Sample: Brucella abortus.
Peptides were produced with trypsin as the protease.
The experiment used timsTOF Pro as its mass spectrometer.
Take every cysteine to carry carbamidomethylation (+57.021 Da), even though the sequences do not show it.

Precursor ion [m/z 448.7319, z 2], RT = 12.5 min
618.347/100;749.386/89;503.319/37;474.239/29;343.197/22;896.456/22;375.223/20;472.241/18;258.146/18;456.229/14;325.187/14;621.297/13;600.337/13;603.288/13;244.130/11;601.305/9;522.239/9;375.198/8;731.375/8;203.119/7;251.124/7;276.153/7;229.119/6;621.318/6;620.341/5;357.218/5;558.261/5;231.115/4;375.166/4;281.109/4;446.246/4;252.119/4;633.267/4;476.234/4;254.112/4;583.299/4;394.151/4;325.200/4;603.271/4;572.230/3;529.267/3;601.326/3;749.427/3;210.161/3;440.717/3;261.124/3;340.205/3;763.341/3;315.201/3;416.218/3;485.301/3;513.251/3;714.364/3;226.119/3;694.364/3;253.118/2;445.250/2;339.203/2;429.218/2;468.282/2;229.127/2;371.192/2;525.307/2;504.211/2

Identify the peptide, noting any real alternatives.
FMDKVEK
Conf.: 99%
Competing matches: none close

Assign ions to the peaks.
229.119  int(VE)
244.130  int(DK)
251.124  a2
258.146  y2-H2O
276.153  y2
343.197  int(DKV)
357.218  y3-H2O
375.198  y6++
375.223  y3
394.151  b3
472.241  int(DKVE)
474.239  int(MDKV)
485.301  y4-H2O
503.319  y4
522.239  b4
600.337  y5-H2O
601.326  y5-NH3
603.288  b5-H2O
618.347  y5
621.297  b5
731.375  y6-H2O
749.386  y6
896.456  prec

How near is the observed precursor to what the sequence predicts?
The calculated m/z comes out at 448.7309, for an error of +2.1 ppm.

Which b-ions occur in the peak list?
b3, b4 and b5.

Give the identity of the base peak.
Peak at m/z 618.347, assigned y5: the last 5 residues (DKVEK), charge 1+.

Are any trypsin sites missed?
1 missed, following K4.